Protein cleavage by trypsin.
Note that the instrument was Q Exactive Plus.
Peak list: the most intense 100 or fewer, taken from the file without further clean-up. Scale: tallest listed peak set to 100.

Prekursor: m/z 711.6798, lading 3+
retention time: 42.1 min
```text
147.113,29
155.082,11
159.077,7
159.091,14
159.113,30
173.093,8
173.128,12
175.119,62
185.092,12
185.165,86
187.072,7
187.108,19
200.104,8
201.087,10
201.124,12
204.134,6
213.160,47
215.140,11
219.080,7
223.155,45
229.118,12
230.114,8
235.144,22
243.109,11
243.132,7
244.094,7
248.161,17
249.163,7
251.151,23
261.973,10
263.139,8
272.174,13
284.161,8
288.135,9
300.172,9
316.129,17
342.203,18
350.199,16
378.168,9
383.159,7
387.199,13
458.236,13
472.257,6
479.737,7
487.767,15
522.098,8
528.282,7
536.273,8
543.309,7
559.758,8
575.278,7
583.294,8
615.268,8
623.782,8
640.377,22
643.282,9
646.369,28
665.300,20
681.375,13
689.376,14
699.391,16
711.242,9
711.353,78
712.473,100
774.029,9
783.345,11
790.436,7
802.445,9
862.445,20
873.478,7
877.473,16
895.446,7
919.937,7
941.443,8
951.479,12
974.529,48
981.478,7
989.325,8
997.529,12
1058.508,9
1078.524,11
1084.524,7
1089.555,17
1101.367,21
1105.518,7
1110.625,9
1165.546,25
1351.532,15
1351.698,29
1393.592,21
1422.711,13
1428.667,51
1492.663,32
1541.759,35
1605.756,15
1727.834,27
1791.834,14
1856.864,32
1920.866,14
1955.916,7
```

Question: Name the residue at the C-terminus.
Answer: Arginine (R)

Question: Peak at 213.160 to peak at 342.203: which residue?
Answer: Taking the difference yields 129.043, in agreement with glutamate (E), residue mass 129.043.

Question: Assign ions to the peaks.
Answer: {"175.119": "y1 +R", "387.199": "y3 +PD", "543.309": "y4 +R", "699.391": "y6 +VG", "350.199": "y6++", "479.737": "y9++ +GSD", "559.758": "y10++ +C(+57.02)", "623.782": "y11++ +Q", "1393.592": "y12 +M(+15.99)", "1492.663": "y13 +V", "1605.756": "y14 +I", "1791.834": "y15 +W", "1920.866": "y16 +E", "213.160": "b2 +LV", "342.203": "b3 +E", "528.282": "b4 +W", "583.294": "y5-NH3", "681.375": "y6-H2O", "941.443": "y9-NH3", "615.268": "y11-NH3++", "1428.667": "y13-CH4SO", "1541.759": "y14-CH4SO", "1727.834": "y15-CH4SO", "1856.864": "y16-CH4SO", "997.529": "b8-H2O", "185.165": "a2", "159.091": "immonium W"}

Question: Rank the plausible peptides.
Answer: LVEWIVM(+15.99)QC(+57.02)GSDVGRPDR (confident, 99%)

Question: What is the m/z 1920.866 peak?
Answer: Identity of m/z 1920.866: y16 - the last 16 residues (EWIVMQCGSDVGRPDR), charge 1+.

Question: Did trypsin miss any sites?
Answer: The peptide contains none.

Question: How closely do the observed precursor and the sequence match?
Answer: Error in ppm: +1.5 (calculated m/z 711.6787).

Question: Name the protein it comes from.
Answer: Transgelin (TAGLN, A0A8C0RDD6), residues 30 to 47.